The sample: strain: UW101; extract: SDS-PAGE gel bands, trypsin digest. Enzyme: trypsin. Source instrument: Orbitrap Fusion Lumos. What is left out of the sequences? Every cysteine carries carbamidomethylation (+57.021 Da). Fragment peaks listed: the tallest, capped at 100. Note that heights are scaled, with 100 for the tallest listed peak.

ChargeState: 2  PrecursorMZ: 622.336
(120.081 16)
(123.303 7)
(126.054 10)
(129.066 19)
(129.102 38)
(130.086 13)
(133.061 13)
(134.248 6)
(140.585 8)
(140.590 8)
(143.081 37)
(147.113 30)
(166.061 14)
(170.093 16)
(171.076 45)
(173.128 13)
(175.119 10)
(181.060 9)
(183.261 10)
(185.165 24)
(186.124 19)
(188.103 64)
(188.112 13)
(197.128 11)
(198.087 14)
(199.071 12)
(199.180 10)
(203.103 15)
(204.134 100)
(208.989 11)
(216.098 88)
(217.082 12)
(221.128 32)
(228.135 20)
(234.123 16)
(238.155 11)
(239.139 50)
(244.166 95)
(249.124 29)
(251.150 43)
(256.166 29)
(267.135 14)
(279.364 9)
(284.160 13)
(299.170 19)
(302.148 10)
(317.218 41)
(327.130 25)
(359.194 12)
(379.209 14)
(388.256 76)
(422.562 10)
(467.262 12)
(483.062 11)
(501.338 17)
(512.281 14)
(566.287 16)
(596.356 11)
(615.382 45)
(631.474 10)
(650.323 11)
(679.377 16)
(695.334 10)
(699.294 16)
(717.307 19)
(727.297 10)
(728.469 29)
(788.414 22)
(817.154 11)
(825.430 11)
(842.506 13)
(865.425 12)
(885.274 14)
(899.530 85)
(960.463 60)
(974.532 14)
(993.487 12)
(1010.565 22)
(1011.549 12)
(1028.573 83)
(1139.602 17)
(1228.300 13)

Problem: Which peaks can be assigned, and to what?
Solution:
| m/z | ion |
|---|---|
| 204.13 | y2 |
| 216.10 | b2 |
| 899.53 | y9 |
| 1028.57 | y10 |
| 388.26 | y4 |
| 188.10 | a2 |
| 615.38 | y6 |
| 317.22 | y3 |
| 129.10 | y1-H2O |
| 147.11 | y1 |
| 728.47 | y7 |
| 327.13 | b3-H2O |
| 1010.57 | y10-H2O |
| 186.12 | y2-H2O |
| 299.17 | int NIA |
| 501.34 | y5 |
| 198.09 | b2-H2O |
| 842.51 | y8 |
| 130.09 | y1-NH3 |
| 1011.55 | y10-NH3 |
| 199.07 | b2-NH3 |

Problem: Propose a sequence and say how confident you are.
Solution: NTEGNLNIAIGK (prob. 0.99)